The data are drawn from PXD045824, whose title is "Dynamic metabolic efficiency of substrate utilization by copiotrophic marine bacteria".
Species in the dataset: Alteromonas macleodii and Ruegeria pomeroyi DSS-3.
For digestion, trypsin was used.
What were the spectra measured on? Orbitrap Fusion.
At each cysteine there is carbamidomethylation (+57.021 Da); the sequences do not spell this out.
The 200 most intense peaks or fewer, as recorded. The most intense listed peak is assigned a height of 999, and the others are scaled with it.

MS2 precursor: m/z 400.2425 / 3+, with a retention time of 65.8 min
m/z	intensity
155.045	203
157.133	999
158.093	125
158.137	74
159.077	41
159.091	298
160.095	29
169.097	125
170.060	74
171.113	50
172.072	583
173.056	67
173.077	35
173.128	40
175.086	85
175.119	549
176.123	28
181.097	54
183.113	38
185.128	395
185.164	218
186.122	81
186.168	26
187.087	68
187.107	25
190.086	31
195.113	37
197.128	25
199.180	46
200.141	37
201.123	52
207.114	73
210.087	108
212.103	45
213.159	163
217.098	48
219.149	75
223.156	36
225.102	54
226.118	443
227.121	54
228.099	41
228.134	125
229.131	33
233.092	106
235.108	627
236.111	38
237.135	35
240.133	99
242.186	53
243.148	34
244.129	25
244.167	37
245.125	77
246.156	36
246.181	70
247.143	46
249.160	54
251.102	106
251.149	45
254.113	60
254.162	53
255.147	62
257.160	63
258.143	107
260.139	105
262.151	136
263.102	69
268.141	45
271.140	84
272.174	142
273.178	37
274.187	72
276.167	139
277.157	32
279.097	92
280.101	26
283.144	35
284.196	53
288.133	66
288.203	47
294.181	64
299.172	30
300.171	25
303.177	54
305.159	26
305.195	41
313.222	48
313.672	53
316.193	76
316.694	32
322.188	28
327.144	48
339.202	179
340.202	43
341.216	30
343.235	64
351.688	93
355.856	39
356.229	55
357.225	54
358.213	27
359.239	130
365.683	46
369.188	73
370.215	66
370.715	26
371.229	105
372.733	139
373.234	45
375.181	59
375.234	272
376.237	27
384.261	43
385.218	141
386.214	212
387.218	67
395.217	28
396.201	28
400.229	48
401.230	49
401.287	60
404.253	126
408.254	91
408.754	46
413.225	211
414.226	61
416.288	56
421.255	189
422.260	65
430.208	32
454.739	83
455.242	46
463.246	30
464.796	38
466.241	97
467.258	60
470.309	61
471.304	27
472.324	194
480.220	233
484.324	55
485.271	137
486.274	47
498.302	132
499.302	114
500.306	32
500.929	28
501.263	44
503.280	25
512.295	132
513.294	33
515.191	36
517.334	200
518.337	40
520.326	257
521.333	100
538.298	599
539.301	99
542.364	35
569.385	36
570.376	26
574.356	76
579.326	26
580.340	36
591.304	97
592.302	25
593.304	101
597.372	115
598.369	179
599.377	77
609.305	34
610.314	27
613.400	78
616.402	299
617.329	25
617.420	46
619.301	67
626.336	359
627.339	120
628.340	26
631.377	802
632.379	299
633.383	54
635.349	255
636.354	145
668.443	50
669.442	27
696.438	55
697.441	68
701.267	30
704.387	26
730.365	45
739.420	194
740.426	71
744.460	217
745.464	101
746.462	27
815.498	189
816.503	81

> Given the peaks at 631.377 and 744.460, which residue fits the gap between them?
The spacing comes out at 113.083. That corresponds to leucine or isoleucine (L/I), residue mass 113.084.

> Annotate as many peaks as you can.
404.253 y3
517.334 y4
574.356 y5
631.377 y6
316.193 y6(2+)
744.460 y7
372.733 y7(2+)
815.498 y8
408.254 y8(2+)
464.796 y9(2+)
172.072 b2
271.140 b3
258.143 y2-H2O
155.045 b2-NH3
254.113 b3-NH3
243.148 a3
316.694 y6(2+) isotope
373.234 y7(2+) isotope
408.754 y8(2+) isotope
518.337 y4 isotope
632.379 y6 isotope
633.383 y6 2nd isotope
745.464 y7 isotope
746.462 y7 2nd isotope
816.503 y8 isotope

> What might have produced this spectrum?
GNVLAIGGLKEK [99%]

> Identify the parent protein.
Lon protease (lon, Q5LQ83, Ruegeria pomeroyi), residues 708 to 719.

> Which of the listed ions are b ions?
b2 and b3.